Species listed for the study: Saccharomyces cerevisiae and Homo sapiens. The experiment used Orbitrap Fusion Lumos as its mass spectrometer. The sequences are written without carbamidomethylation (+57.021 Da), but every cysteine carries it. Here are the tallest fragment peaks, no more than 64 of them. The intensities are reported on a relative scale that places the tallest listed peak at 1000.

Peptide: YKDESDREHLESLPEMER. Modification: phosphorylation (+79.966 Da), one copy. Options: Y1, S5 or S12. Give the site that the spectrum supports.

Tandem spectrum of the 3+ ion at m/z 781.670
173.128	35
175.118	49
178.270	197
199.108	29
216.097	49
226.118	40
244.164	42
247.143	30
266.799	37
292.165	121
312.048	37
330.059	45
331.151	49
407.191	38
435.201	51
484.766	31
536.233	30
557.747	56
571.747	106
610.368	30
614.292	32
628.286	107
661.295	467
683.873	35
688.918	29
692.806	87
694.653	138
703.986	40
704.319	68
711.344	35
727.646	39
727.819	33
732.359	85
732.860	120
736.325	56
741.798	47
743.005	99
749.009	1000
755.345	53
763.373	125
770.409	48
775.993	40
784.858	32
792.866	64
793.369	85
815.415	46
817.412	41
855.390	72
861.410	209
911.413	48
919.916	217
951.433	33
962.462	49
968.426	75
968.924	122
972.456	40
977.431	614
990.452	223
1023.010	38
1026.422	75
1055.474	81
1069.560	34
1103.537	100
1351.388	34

The modification is placed on S5, which gives YKDES[Phospho]DREHLESLPEMER. Judged by b2 at 292.165, b3 at 407.191 and y16++ at 1026.422, the fit is to S5 and not to Y1. The site that agrees with y12++ at 763.373, y7 at 861.410 and y8 at 990.452 is S5 and not S12.

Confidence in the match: near certain
Peaks accounted for:
mz,ion
175.12,y1
435.20,y3
661.30,y5
331.15,y5++
861.41,y7
990.45,y8
1103.54,y9
763.37,y12++
1026.42,y16++
292.17,b2
407.19,b3
536.23,b4
741.80,b11++
855.39,y14-H3PO4++
919.92,y15-H3PO4++
977.43,y16-H3PO4++
571.75,b9-H3PO4++
628.29,b10-H3PO4++
692.81,b11-H3PO4++
736.33,b12-H3PO4++
792.87,b13-H3PO4++
749.01,parent-H3PO4+++
775.99,parent-NH3+++
793.37,b13-H3PO4++ isotope